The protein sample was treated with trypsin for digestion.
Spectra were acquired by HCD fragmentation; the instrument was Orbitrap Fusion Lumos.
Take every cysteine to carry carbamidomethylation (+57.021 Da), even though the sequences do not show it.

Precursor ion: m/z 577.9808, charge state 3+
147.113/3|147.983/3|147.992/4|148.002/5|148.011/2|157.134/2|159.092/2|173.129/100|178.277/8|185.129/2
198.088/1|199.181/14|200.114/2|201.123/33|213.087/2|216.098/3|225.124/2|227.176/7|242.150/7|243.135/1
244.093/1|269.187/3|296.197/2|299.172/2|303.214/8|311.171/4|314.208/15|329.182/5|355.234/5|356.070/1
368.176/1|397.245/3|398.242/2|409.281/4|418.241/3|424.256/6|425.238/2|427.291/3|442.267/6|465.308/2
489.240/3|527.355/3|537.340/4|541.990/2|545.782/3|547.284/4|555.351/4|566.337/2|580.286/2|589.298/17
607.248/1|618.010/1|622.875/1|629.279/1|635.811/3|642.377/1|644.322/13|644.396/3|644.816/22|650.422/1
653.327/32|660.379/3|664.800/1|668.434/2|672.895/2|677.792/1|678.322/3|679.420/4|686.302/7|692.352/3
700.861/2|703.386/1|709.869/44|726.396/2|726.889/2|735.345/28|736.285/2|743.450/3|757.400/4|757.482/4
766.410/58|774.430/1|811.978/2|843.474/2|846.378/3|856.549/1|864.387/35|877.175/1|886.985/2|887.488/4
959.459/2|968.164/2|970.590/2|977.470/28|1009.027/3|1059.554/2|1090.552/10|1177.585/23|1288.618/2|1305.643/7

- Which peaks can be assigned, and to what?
  147.113 y1, 173.129 a2, 198.088 int QS-H2O, 199.181 int IL-CO, 201.123 b2, 216.098 int QS, 225.124 int IE-H2O, 227.176 int IL, 242.150 int LQ, 243.135 int IE, 296.197 b3-H2O, 303.214 y2, 311.171 int LQS-H2O, 314.208 b3, 329.182 int LQS, 355.234 int LLQ, 368.176 y6++, 409.281 b4-H2O, 418.241 y3, 427.291 b4, 442.267 int LLQS, 489.240 y8++, 527.355 a5, 537.340 b5-H2O, 545.782 y9++, 547.284 y4, 555.351 b5, 580.286 y10-H2O++, 589.298 y10++, 642.377 b6, 644.322 y11-H2O++, 644.816 y11-NH3++, 653.327 y11++, 678.322 y5, 700.861 y12-H2O++, 709.869 y12++, 735.345 y6, 757.400 y13-H2O++, 766.410 y13++, 846.378 y7-H2O, 864.387 y7, 959.459 y8-H2O, 977.470 y8, 1090.552 y9, 1177.585 y10, 1288.618 y11-NH3, 1305.643 y11

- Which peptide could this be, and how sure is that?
  SILLQSLIEGMEDRK
P(correct): 99%

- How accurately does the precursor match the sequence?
  Error in ppm: -1.8 (calculated m/z 577.9818).